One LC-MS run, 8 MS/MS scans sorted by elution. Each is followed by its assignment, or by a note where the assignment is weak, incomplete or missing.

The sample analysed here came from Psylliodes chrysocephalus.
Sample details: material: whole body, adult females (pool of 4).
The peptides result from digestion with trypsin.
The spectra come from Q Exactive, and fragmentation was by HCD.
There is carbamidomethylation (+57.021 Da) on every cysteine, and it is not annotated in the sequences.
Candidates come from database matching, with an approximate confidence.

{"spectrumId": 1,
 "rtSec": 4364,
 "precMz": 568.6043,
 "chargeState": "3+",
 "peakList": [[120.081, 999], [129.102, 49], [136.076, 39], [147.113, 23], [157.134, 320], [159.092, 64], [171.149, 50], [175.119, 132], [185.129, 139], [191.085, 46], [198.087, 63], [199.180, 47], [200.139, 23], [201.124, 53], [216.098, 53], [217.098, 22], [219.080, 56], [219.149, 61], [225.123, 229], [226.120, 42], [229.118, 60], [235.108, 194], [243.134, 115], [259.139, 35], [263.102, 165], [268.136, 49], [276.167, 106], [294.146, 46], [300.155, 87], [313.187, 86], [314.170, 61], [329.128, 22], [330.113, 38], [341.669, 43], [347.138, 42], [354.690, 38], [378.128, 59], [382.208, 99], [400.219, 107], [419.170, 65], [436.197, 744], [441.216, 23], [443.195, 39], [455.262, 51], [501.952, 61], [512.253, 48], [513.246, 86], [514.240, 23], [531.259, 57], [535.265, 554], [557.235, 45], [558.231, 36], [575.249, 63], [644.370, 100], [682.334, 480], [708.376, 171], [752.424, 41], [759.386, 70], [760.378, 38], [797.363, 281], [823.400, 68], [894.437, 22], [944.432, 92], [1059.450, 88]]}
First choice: AIQSMLDFDFVCTR with an M+1 precursor [0.99]
Elemental formula: C74H115N19O23S2
Theoretical neutral mass: 1701.7855 Da
Share of listed intensity explained: 74%
Bonds covered: 12 of 13
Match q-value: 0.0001
Taxon: Psylliodes chrysocephalus
Matched peaks: 175.119: y1 +R; 276.167: y2 +T; 436.197: y3 +C; 535.265: y4 +V; 268.136: y4++; 682.334: y5 +F; 341.669: y5++; 797.363: y6 +D; 944.432: y7 +F; 1059.450: y8 +D; 185.129: b2 +AI; 313.187: b3 +Q; 400.219: b4 +S; 531.259: b5 +M; 259.139: y2-NH3; 419.170: y3-NH3; 382.208: b4-H2O; 513.246: b5-H2O; 157.134: a2; 191.085: internal SM-CO; 198.087: internal QS-H2O; 201.124: internal LD-CO; 216.098: internal QS; 219.080: internal SM; 229.118: internal LD; 235.108: internal DF-CO; 263.102: internal DF; 329.128: internal QSM-H2O; 347.138: internal QSM; 378.128: internal DFD; 120.081: immonium F

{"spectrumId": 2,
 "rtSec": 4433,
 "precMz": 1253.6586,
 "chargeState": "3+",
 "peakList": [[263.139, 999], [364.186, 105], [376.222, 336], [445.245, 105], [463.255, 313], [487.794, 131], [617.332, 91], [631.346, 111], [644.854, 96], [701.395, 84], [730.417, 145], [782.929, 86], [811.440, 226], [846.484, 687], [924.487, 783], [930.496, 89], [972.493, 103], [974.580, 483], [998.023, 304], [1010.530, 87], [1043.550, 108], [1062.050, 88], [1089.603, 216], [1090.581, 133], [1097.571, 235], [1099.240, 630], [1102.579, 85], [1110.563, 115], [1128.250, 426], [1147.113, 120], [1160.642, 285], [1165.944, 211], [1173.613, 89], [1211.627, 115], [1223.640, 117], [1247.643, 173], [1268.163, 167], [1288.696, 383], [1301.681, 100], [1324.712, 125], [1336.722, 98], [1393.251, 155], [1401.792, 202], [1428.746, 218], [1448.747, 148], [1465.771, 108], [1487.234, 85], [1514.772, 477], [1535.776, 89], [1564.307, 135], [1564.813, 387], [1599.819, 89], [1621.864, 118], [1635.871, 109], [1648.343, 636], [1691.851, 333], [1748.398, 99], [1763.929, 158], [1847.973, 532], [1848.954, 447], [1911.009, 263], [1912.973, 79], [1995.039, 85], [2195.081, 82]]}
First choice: VYISPAVGDAHLLEVAQFPEGYIQADKPSQFIVR with an M+1 precursor [0.99]
Elemental formula: C174H265N43O50
Theoretical neutral mass: 3756.9515 Da
Share of listed intensity explained: 83%
Bonds covered: 24 of 33
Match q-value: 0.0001
Taxon: Psylliodes chrysocephalus
Matched peaks: 846.484: y7; 974.580: y8 +K; 487.794: y8++; 1089.603: y9 +D; 1160.642: y10 +A; 1288.696: y11 +Q; 644.854: y11++; 1401.792: y12 +I; 701.395: y12++; 1621.864: y14 +GY; 811.440: y14++; 1847.973: y16 +PE; 924.487: y16++; 1995.039: y17 +F; 998.023: y17++; 1062.050: y18++ +Q; 1147.113: y20++ +VA; 1211.627: y21++ +E; 1268.163: y22++ +L; 1324.712: y23++ +L; 1393.251: y24++ +H; 1428.746: y25++ +A; 1514.772: y27++ +GD; 1564.307: y28++ +V; 1599.819: y29++ +A; 1648.343: y30++ +P; 1691.851: y31++ +S; 1128.250: y31+++; 1748.398: y32++ +I; 1165.944: y32+++; 263.139: b2 +VY; 376.222: b3 +I; 463.255: b4 +S; 631.346: b6 +PA; 730.417: b7 +V; 1110.563: b11; 1223.640: b12 +L; 1336.722: b13 +L; 1465.771: b14 +E; 1564.813: b15 +V; 782.929: b15++; 1635.871: b16 +A; 1763.929: b17 +Q; 1911.009: b18 +F; 1097.571: b21++ +PEG; 445.245: b4-H2O; 1247.643: parent-NH3+++; 364.186: internal YIS

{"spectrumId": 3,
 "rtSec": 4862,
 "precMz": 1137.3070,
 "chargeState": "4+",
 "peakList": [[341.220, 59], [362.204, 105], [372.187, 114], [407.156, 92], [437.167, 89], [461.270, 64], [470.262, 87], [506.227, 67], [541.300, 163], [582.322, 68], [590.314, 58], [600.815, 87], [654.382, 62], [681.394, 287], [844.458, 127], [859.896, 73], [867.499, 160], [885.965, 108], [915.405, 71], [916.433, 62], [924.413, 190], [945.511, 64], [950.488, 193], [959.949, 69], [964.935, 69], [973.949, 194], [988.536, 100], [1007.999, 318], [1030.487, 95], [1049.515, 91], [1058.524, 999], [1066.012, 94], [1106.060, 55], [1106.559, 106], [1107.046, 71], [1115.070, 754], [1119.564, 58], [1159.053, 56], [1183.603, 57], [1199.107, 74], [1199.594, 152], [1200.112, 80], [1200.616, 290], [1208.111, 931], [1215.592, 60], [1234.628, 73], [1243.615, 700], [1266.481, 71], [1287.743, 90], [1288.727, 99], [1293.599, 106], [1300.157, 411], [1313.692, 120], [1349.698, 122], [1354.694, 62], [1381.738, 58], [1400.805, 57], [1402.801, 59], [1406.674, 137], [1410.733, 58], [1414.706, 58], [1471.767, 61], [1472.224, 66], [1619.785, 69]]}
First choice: NKEPLVYTGDIEDEDEVLAWLTDENTLEIPDRIEEVNTK with an M+1 precursor [0.99]
Elemental formula: C198H310N48O74
Theoretical neutral mass: 4544.1970 Da
Share of listed intensity explained: 79%
Bonds covered: 21 of 38
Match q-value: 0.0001
Taxon: Psylliodes chrysocephalus
Matched peaks: 362.204: y3 +NTK; 461.270: y4 +V; 590.314: y5 +E; 988.536: y8 +RIE; 1200.616: y10 +PD; 600.815: y10++; 1313.692: y11 +I; 885.965: y15++; 950.488: y16++ +E; 1007.999: y17++ +D; 1058.524: y18++ +T; 1115.070: y19++ +L; 1208.111: y20++ +W; 1243.615: y21++ +A; 1300.157: y22++ +L; 1349.698: y23++ +V; 372.187: b3 +NKE; 582.322: b5 +PL; 681.394: b6 +V; 844.458: b7 +Y; 945.511: b8 +T; 859.896: b15++; 924.413: b16++ +E; 973.949: b17++ +V; 1030.487: b18++ +L; 1066.012: b19++ +A; 1159.053: b20++ +W; 1215.592: b21++ +L; 1183.603: y10-NH3; 1049.515: y18-H2O++; 1106.060: y19-H2O++; 1106.559: y19-NH3++; 1199.107: y20-H2O++; 1199.594: y20-NH3++; 1234.628: y21-H2O++; 915.405: b16-H2O++; 964.935: b17-H2O++; 437.167: internal YTGD

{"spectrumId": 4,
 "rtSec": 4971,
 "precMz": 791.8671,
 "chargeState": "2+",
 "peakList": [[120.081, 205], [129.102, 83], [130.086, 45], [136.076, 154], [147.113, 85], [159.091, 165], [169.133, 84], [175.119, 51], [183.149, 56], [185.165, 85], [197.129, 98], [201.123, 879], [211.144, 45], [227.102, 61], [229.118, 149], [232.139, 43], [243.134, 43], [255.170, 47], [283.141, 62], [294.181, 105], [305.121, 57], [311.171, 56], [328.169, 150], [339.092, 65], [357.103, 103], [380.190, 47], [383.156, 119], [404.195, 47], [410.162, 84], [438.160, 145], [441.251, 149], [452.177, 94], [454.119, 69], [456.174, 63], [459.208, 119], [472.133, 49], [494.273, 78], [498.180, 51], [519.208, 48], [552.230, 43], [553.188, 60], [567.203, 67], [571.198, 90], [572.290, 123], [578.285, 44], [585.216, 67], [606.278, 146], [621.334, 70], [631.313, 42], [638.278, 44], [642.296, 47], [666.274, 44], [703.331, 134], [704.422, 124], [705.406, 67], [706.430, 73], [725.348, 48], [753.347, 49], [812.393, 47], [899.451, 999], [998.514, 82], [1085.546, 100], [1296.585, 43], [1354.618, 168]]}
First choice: DID[Dehydrated]GDSVPVMMFFK [0.60] or DIDGD[Dehydrated]SVPVMMFFK [0.25]
Taxon: Psylliodes chrysocephalus
Matched peaks under the best match: 147.113: y1 +K; 294.181: y2 +F; 441.251: y3 +F; 572.290: y4 +M; 703.331: y5 +M; 899.451: y7 +PV; 998.514: y8 +V; 1085.546: y9 +S; 1354.618: y12 +D[Dehydrated]GD; 229.118: b2 +DI; 383.156: b4 +D[Dehydrated]G; 498.180: b5 +D; 585.216: b6 +S; 129.102: y1-H2O; 130.086: y1-NH3; 725.348: y13-H2O++; 567.203: b6-H2O; 666.274: b7-H2O; 201.123: a2; 169.133: internal VP-CO; 197.129: internal VP; 328.169: internal PVM; 357.103: internal D[Dehydrated]GDS; 459.208: internal PVMM; 606.278: internal PVMMF; 753.347: internal PVMMFF; 120.081: immonium F

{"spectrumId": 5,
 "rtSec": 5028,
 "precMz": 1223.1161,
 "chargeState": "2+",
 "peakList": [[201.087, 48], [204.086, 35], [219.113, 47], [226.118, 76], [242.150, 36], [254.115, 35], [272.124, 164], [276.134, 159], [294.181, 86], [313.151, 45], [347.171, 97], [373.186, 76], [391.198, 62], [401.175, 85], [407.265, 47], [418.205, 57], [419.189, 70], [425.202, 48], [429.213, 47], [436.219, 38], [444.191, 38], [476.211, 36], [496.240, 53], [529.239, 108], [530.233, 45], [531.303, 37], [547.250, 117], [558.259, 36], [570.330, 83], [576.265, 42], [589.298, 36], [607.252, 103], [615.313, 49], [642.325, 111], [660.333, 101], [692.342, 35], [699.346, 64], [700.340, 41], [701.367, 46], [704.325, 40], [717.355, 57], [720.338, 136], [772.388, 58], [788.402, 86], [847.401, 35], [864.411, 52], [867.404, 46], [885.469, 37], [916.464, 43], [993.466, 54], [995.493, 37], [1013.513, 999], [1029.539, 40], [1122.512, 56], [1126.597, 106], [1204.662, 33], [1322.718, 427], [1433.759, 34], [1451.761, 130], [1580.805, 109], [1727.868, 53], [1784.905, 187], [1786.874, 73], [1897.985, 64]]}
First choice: EAAFQLGFEEPVIPQSMYIFK with an M+1 precursor [0.99]
Elemental formula: C116H170N24O32S
Theoretical neutral mass: 2443.2134 Da
Share of listed intensity explained: 80%
Bonds covered: 17 of 20
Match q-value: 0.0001
Taxon: Psylliodes chrysocephalus
Matched peaks: 294.181: y2 +FK; 407.265: y3 +I; 570.330: y4 +Y; 701.367: y5 +M; 788.402: y6 +S; 916.464: y7 +Q; 1013.513: y8 +P; 1126.597: y9 +I; 1322.718: y11 +PV; 1451.761: y12 +E; 1580.805: y13 +E; 1727.868: y14 +F; 1784.905: y15 +G; 1897.985: y16 +L; 201.087: b2 +EA; 272.124: b3 +A; 419.189: b4 +F; 547.250: b5 +Q; 660.333: b6 +L; 717.355: b7 +G; 993.466: b9 +FE; 1122.512: b10 +E; 995.493: y8-H2O; 1433.759: y12-H2O; 254.115: b3-H2O; 529.239: b5-H2O; 642.325: b6-H2O; 699.346: b7-H2O; 847.401: b8-NH3; 391.198: a4; 219.113: internal AF; 226.118: internal PQ; 242.150: internal QL; 276.134: internal FQ; 313.151: internal PQS; 347.171: internal AFQ; 418.205: internal AAFQ; 444.191: internal PQSM; 607.252: internal PQSMY; 720.338: internal PQSMYI

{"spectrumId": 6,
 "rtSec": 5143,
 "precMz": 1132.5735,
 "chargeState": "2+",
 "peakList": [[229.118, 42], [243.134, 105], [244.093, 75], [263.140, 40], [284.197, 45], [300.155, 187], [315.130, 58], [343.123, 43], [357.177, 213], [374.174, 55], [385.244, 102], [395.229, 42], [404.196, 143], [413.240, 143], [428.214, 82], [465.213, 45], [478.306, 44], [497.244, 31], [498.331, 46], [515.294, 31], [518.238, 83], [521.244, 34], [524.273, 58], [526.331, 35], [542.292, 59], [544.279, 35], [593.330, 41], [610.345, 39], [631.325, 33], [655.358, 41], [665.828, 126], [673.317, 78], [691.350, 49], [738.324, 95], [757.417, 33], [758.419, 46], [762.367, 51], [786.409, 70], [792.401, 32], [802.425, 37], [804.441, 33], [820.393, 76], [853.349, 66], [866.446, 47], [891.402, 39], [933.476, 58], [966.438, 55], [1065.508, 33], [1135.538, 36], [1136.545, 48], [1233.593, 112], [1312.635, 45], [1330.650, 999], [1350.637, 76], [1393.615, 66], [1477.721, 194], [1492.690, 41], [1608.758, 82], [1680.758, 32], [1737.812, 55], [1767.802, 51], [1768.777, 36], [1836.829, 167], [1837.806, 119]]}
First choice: LEGLLEMFPPAVIDCICSAK with an M+1 precursor [0.90]
Elemental formula: C100H163N23O30S3
Theoretical neutral mass: 2262.1098 Da
Share of listed intensity explained: 56%
Bonds covered: 14 of 19
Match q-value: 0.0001
Taxon: Psylliodes chrysocephalus
Matched peaks: 465.213: y4; 738.324: y6 +CI; 853.349: y7 +D; 966.438: y8 +I; 1065.508: y9 +V; 1136.545: y10 +A; 1233.593: y11 +P; 1330.650: y12 +P; 665.828: y12++; 1477.721: y13 +F; 1608.758: y14 +M; 1737.812: y15 +E; 243.134: b2 +LE; 300.155: b3 +G; 413.240: b4 +L; 786.409: b7 +LEM; 933.476: b8 +F; 1312.635: y12-H2O; 395.229: b4-H2O; 385.244: a4; 229.118: internal ID; 284.197: internal GLL; 374.174: internal LEM; 478.306: internal PPAVI; 521.244: internal LEMF; 593.330: internal PPAVID

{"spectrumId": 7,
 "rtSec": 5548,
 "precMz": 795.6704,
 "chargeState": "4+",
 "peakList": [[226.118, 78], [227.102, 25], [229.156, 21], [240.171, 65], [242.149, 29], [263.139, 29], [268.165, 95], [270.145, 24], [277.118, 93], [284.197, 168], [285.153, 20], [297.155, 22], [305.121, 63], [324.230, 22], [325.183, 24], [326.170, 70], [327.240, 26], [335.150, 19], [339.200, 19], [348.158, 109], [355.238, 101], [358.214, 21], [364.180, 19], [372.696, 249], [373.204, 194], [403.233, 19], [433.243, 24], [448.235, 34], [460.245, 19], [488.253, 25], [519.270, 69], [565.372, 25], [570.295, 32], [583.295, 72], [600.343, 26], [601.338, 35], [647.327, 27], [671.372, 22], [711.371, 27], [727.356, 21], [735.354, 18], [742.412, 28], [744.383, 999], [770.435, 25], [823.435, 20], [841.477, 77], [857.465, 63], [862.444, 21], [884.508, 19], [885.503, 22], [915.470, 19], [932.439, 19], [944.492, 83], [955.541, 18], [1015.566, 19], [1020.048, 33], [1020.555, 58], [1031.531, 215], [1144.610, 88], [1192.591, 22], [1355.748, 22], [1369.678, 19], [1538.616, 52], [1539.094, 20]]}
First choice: LVAAPLFELFDNSQGYGPIISSLPQALCR with an M+3 precursor [0.90]
Elemental formula: C145H226N36O42S
Theoretical neutral mass: 3175.6376 Da
Share of listed intensity explained: 67%
Bonds covered: 13 of 28
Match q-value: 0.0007
Taxon: Psylliodes chrysocephalus
Matched peaks: 335.150: y2 +CR; 448.235: y3 +L; 519.270: y4 +A; 647.327: y5 +Q; 744.383: y6 +P; 372.696: y6++; 857.465: y7 +L; 944.492: y8 +S; 1031.531: y9 +S; 1144.610: y10 +I; 284.197: b3 +LVA; 355.238: b4 +A; 565.372: b6 +PL; 841.477: b8 +FE; 727.356: y6-NH3; 364.180: y6-NH3++; 915.470: y17-NH3++; 327.240: a4; 226.118: internal PQ; 242.149: internal VAA; 268.165: internal GPI; 277.118: internal FE; 297.155: internal PQA; 324.230: internal PII; 339.200: internal LPQ; 358.214: internal PLF; 600.343: internal PLFEL

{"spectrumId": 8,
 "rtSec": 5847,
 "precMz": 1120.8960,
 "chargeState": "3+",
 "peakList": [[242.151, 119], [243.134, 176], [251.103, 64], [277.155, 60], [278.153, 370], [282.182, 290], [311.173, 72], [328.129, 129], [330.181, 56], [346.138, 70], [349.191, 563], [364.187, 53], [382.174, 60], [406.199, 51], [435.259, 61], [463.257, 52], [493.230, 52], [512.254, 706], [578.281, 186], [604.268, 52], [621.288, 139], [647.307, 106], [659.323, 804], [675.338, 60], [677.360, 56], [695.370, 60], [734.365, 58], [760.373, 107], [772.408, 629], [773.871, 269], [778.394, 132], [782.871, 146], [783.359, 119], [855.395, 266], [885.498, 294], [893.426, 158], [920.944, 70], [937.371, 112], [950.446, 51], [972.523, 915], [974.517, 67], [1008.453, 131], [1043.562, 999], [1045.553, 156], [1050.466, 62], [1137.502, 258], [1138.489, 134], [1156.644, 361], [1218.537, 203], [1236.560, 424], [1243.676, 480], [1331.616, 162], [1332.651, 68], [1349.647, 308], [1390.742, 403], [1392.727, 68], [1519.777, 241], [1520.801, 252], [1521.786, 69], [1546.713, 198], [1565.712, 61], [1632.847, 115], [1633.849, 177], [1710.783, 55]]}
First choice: LSVYDSLDDEVIQSYLEFSLASLLFYAMK with an M+1 precursor [0.99]
Elemental formula: C156H235N31O49S
Theoretical neutral mass: 3358.6571 Da
Share of listed intensity explained: 74%
Bonds covered: 20 of 28
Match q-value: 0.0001
Taxon: Psylliodes chrysocephalus
Matched peaks: 278.153: y2 +MK; 349.191: y3 +A; 512.254: y4 +Y; 659.323: y5 +F; 772.408: y6 +L; 885.498: y7 +L; 972.523: y8 +S; 1043.562: y9 +A; 1156.644: y10 +L; 1243.676: y11 +S; 1390.742: y12 +F; 1519.777: y13 +E; 463.257: b4; 578.281: b5 +D; 778.394: b7 +SL; 893.426: b8 +D; 1008.453: b9 +D; 1137.502: b10 +E; 1236.560: b11 +V; 1349.647: b12 +I; 282.182: b3-H2O; 647.307: b6-H2O; 1546.713: b14-H2O; 1710.783: b15-NH3; 435.259: a4; 242.151: internal IQ; 243.134: internal LE; 251.103: internal SY; 277.155: internal YL; 364.187: internal SYL; 382.174: internal FYA; 406.199: internal YLE; 493.230: internal SYLE